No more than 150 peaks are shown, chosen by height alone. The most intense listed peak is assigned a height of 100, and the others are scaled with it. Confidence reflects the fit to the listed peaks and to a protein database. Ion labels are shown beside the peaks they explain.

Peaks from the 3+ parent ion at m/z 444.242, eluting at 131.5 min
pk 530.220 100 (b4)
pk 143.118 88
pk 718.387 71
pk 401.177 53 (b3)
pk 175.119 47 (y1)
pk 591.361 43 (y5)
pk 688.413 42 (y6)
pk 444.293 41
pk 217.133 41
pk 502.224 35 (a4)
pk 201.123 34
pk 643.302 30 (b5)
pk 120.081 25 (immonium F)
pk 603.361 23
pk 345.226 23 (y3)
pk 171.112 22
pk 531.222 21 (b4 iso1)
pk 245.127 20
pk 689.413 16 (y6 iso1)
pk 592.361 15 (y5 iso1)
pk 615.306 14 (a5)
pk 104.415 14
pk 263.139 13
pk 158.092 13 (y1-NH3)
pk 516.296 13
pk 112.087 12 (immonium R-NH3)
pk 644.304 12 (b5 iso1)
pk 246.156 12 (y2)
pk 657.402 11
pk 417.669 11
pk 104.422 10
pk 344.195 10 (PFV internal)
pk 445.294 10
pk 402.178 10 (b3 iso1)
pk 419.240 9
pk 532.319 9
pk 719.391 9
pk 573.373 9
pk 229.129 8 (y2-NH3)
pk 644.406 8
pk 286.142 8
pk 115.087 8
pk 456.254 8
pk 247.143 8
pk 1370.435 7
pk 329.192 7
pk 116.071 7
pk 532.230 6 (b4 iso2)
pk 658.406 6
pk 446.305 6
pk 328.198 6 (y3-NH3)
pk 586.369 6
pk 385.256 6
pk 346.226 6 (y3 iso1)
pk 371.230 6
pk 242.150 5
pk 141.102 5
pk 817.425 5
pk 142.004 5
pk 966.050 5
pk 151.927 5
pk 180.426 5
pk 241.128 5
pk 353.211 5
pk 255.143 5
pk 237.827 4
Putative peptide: REDEIPFVVAR (secure, 99%)
Monoisotopic mass: 1329.7041 Da
Bonds covered: 7 of 10
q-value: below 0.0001
Taxon: Bordetella bronchiseptica
Residues whose order the peaks leave open: R1-D3, F7-V8

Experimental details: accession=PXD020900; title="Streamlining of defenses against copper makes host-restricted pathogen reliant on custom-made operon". This sample is of Bordetella bronchiseptica origin. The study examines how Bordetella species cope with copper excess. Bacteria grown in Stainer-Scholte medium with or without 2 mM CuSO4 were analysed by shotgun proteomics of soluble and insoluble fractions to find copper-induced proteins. Sample details: material: cells; medium: Stainer-Scholte medium. Digestion protease: trypsin. Tandem mass spectra were obtained on Q Exactive.